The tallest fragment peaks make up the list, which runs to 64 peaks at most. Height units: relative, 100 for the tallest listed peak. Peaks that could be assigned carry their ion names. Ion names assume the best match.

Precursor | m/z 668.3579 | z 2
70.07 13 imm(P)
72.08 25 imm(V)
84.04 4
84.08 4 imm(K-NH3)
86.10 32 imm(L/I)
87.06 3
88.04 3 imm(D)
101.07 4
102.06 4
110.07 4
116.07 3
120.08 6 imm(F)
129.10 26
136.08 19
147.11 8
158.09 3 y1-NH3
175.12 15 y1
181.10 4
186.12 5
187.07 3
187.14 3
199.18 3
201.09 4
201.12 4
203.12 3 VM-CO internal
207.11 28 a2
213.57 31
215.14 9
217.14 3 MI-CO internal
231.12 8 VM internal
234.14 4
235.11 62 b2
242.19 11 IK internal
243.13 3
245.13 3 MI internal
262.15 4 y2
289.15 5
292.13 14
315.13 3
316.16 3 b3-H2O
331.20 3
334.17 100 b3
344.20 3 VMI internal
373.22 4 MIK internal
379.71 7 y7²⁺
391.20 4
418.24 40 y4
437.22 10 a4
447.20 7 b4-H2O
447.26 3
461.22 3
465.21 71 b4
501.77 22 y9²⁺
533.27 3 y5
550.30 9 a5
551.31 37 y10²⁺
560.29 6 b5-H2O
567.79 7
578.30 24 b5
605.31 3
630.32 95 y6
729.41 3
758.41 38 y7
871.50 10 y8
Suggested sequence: SFVMIKPDGVSR
Estimated probability: 99%
Modified residues: none
Error: -0.3 ppm
Intensity explained: 79%
Backbone bonds with an ion: 9 of 11
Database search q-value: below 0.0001
From protein: Nucleoside diphosphate kinase (CNAG_04577, J9W0Q9)
Position in protein: 75-86
Species: Cryptococcus neoformans
Measured neutral mass: 1334.701 Da
Stretches of unproven order: S1-F2, G9-V10

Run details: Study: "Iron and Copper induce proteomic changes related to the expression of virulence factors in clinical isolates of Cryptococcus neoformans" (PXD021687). organism=Cryptococcus neoformans VNI. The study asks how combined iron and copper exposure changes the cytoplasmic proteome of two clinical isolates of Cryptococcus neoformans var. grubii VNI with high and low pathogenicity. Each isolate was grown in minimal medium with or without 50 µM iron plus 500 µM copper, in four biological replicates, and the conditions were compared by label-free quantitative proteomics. Sample details: strain: clinical isolate 2807 (VNI); material: cytoplasmic protein extract of yeast cells; medium: minimal medium. The proteins were cleaved with trypsin. Mass spectrometer: Q Exactive HF.